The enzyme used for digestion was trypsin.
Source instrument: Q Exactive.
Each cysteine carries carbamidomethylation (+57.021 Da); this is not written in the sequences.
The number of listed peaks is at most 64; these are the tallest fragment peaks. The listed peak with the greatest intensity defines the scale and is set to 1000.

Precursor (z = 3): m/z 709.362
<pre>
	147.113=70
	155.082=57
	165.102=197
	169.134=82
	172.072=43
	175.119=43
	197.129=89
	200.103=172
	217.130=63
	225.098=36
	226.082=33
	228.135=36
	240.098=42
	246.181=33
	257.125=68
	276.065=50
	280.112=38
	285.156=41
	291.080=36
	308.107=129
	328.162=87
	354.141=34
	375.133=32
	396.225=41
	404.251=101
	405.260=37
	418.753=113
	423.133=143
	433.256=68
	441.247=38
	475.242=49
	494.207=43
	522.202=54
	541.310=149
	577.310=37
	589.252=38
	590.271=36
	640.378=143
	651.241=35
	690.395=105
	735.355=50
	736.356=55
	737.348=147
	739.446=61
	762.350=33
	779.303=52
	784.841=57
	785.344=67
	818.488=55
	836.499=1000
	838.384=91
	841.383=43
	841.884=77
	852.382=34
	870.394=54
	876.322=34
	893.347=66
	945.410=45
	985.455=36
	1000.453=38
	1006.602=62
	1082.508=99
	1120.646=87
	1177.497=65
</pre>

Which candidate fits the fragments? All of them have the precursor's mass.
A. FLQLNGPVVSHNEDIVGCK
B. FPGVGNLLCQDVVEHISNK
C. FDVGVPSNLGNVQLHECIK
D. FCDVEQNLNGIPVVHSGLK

Final answer: D, FCDVEQNLNGIPVVHSGLK.

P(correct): 0.99
Fragment matches: y8 (836.50); y5 (541.31); b3 (423.13); y6 (640.38); b2 (308.11); y8++ (418.75); y4 (404.25); int(PV) (197.13); y11 (1120.65); int(PV-CO) (169.13); y1 (147.11); int(PVVH) (433.26); b7 (893.35); b10 (1177.50); y10 (1006.60); y7 (739.45); y8-H2O (818.49); b4 (522.20); b6 (779.30); int(CD) (276.07); int(NG) (172.07); a4 (494.21); int(LNG) (285.16); a2 (280.11); int(PVVHSG) (577.31); int(HS) (225.10); int(NL) (228.14); b5 (651.24); b7-NH3 (876.32); int(CDV) (375.13)